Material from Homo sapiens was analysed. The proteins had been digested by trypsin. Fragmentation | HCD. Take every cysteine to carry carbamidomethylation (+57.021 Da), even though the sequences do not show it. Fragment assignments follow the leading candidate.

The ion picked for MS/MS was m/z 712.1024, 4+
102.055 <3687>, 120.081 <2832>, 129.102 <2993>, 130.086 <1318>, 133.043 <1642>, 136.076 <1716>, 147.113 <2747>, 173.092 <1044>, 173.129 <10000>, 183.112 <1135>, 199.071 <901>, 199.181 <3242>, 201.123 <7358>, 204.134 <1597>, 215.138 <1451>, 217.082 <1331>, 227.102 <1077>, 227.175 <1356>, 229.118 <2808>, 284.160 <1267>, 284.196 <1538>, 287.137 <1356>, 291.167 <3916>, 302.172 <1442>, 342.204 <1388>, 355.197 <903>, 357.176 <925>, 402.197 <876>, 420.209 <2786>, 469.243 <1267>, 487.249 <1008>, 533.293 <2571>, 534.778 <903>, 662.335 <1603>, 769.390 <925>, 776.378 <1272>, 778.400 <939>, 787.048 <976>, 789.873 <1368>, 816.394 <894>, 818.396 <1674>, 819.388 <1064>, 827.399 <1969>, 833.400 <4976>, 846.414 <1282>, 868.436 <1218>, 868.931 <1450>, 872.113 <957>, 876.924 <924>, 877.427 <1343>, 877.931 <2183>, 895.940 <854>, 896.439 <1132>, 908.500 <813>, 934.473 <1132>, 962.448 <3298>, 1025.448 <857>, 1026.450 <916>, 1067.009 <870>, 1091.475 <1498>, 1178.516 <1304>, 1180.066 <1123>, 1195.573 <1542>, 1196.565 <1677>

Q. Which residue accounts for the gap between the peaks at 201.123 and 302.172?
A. The separation is 101.049, consistent with threonine (T) at residue mass 101.048.

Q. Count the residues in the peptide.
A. It has 26 residues.

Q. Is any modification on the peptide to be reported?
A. None.

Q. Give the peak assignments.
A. y1 (147.113); y2 (204.134); y3 (291.167); y4 (420.209); y5 (533.293); y6 (662.335); y7 (776.378); y8 (833.400); y9 (962.448); y10 (1091.475); y11 (1178.516); y16++ (896.439); y21++ (1180.066); y21+++ (787.048); b2 (201.123); b3 (302.172); b5 (487.249); y1-H2O (129.102); y1-NH3 (130.086); y4-H2O (402.197); b2-H2O (183.112); b3-H2O (284.160); b4-H2O (355.197); b5-H2O (469.243); b14-NH3++ (769.390); a2 (173.129); internal TA (173.092); internal SE-H2O (199.071); internal LI-CO (199.181); internal LT (215.138); internal SE (217.082); internal PE (227.102); internal LI (227.175); internal ID (229.118); internal TAN (287.137); internal LID (342.204); internal NEI (357.176); Imm-E (102.055); Imm-C(cam) (133.043)

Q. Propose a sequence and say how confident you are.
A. SLTANPELIDRLACLSEEGNEIESGK
Estimated probability: 99%
Runners-up: none